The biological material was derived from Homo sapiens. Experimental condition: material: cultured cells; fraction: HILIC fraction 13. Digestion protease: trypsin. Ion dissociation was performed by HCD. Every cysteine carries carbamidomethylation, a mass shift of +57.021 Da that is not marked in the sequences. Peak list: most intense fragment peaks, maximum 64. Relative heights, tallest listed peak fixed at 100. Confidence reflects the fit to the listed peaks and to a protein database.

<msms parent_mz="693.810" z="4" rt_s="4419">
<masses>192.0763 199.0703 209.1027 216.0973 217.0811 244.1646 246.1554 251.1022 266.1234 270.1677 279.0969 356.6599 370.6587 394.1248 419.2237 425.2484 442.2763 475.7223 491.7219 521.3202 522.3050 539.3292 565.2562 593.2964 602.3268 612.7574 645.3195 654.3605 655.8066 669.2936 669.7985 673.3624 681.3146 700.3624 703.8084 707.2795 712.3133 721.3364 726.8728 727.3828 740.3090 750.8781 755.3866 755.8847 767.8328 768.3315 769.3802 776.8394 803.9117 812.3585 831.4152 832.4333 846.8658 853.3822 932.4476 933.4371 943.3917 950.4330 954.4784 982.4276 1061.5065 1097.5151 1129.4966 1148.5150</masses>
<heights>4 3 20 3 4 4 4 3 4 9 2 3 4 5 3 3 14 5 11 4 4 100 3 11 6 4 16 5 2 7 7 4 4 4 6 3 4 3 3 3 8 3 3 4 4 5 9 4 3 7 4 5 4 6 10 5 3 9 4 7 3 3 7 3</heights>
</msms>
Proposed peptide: AHGGPNFMMHSGISQASEYDDPPGLR at M+1 65%; AHGGPNFMMHSGISQ(deam)ASEYDDPPGLR 25%
A deamidated peptide is hard to tell from a heavier isotope of the unmodified one.
Protein: CCR4-NOT transcription complex subunit 1 (CNOT1, A5YKK6)
Neutral mass: 2771.211 Da (M+1 peak)
Peak identities for the leading candidate:
199.0703 → internal SE-H2O
209.1027 → b2
216.0973 → internal SQ
217.0811 → internal SE
251.1022 → internal YD-CO
266.1234 → b3
270.1677 → y5++
279.0969 → internal YD
394.1248 → internal YDD
425.2484 → y4-NH3
442.2763 → y4
522.3050 → y5-NH3
539.3292 → y5
612.7574 → b12++
654.3605 → y6
669.2936 → b13++
669.7985 → b13++ 13C
681.3146 → b7
703.8084 → b14-H2O++
767.8328 → b15-H2O++
768.3315 → b15-NH3++
769.3802 → y7
776.8394 → b15++
812.3585 → b8
846.8658 → b17-H2O++
932.4476 → y8
943.3917 → b9
1061.5065 → y9
1148.5150 → y10